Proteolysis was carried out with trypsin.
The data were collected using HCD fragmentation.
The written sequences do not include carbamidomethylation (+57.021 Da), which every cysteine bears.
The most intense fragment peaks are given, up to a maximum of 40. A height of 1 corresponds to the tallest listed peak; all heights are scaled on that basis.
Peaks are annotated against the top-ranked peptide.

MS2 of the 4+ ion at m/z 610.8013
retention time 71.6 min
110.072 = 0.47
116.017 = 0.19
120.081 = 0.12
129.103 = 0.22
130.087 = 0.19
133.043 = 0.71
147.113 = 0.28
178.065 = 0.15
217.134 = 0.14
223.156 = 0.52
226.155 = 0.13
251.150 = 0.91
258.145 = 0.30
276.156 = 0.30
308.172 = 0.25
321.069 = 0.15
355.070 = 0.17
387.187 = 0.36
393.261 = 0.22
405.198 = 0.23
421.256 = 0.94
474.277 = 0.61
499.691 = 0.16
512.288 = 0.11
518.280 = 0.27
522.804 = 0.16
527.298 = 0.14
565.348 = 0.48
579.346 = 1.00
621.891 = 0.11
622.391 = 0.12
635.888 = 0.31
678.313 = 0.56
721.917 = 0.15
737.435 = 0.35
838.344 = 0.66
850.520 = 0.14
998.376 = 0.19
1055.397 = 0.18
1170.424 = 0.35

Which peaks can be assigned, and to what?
{"147.113": "y1", "276.156": "y2", "405.198": "y3", "518.280": "y4", "678.313": "y5", "838.344": "y6", "998.376": "y7", "499.691": "y7^2", "1055.397": "y8", "1170.424": "y9", "251.150": "b2", "308.172": "b3", "421.256": "b4", "474.277": "b9^2", "522.804": "b10^2", "579.346": "b11^2", "635.888": "b12^2", "721.917": "b14^2", "129.103": "y1-18", "130.087": "y1-17", "258.145": "y2-18", "387.187": "y3-18", "223.156": "a2", "393.261": "a4", "226.155": "internal PK", "321.069": "internal CC", "512.288": "internal PFGPI", "527.298": "internal PKPFG", "110.072": "immonium H", "120.081": "immonium F", "133.043": "immonium C(cam)"}

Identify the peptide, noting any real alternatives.
HLGIPKPFGPIIN[Deamidated]GCCCLEEK - 99%